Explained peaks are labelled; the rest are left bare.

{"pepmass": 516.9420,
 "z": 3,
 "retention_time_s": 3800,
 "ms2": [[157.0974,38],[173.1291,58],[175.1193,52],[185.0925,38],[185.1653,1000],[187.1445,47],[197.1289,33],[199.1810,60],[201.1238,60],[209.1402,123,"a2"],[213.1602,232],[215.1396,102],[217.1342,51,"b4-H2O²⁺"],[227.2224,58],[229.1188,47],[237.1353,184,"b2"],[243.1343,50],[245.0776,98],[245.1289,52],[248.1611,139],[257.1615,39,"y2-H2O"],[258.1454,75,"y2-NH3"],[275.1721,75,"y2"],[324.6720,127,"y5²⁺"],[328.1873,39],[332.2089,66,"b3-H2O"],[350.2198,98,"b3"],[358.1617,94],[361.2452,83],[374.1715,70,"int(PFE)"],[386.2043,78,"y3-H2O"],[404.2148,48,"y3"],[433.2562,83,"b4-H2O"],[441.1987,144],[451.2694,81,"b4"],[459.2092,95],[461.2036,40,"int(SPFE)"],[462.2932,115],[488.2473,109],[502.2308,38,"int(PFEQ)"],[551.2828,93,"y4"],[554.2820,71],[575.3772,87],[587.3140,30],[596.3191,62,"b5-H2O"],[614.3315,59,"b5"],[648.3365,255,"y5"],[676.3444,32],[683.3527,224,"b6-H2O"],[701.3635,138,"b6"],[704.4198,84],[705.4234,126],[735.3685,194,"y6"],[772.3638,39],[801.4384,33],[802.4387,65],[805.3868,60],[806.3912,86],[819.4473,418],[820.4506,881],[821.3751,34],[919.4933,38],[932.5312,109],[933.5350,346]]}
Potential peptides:
#1 HVITYSISPFEQK, 99%
PTMs: none
Monoisotopic mass: 1547.7984 Da
Precursor mass error: +3.7 ppm
Bonds covered: 10 of 12
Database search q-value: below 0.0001
Source protein: Cytochrome b-c1 complex subunit 8 (uqcrq, F1QEJ5)
Protein's organism: Danio rerio
Precursor neutral mass: 1547.804 Da
Further peaks fit a co-eluting peptide: VLDELTLTK (2+, m/z 516.30): b2 213.16, y2 248.16, b3 328.19, y3 361.25, y4 462.29, y5 575.38, y6 704.42, y7 819.45, y8 932.53

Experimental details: The biological source of the sample is Danio rerio. enzyme=trypsin. These are HCD spectra.